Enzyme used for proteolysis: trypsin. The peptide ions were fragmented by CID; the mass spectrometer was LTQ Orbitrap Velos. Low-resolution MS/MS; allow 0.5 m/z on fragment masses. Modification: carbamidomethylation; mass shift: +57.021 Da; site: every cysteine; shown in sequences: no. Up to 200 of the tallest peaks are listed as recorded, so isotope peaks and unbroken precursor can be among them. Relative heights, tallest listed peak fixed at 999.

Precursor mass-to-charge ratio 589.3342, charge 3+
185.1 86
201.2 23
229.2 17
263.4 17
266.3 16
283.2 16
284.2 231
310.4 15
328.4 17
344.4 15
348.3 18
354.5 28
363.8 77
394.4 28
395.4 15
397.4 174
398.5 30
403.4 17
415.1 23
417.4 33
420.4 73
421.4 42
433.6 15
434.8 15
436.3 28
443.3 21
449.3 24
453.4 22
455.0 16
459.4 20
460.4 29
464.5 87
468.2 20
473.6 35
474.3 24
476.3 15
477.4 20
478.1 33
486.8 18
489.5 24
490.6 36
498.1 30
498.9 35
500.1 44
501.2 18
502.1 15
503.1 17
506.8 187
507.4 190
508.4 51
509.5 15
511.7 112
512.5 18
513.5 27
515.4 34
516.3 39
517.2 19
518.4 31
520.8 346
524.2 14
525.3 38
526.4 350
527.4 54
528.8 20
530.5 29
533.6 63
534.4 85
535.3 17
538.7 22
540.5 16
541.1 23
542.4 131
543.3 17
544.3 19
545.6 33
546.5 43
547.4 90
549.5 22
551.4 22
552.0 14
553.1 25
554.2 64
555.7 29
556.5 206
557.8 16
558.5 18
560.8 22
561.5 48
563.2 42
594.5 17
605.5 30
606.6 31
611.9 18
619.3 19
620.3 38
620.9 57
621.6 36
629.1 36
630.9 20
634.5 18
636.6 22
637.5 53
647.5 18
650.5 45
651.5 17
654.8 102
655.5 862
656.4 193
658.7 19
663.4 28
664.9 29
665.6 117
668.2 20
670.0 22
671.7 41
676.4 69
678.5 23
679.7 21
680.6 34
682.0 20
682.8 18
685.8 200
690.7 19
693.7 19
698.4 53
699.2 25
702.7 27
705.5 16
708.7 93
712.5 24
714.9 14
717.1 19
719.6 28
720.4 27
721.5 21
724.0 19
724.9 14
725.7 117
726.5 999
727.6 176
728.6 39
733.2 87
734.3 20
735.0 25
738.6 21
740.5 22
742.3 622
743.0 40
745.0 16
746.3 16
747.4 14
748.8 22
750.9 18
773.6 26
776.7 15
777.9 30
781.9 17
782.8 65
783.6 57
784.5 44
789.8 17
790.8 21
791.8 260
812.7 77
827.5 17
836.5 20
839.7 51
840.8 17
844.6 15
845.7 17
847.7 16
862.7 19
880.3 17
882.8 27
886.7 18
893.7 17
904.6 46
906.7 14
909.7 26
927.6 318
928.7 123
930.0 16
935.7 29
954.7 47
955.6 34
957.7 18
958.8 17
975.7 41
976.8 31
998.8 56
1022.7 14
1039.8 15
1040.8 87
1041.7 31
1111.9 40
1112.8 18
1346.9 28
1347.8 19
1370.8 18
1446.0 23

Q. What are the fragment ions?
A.
ion	m/z
y1 +R[Label:13C(6)15N(4)]	185.1
y2 +V	284.2
y3 +L	397.4
y4 +E	526.4
y5 +E	655.5
y6 +A	726.5
y8 +DI	954.7
y9++ +F	551.4
b4	394.4
b5 +L	507.4
b7 +SA	665.6
b8 +F	812.7
b9 +D	927.6
b9++	464.5
b10 +I	1040.8
b10++	520.8
b11++ +A	556.5
b13++ +EE	685.8
b14++ +L	742.3
b15++ +V	791.8
y9-H2O++	542.4
b11-H2O++	547.4
b14-H2O++	733.2
y3 M+1	398.5
y4 M+1	527.4
y5 M+1	656.4
y6 M+1	727.6
b9 M+1	928.7
y8 M+1	955.6
b10 M+1	1041.7

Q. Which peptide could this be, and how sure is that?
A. K[Label:13C(6)15N(2)]LSGLSAFDIAEELVR[Label:13C(6)15N(4)] (99%)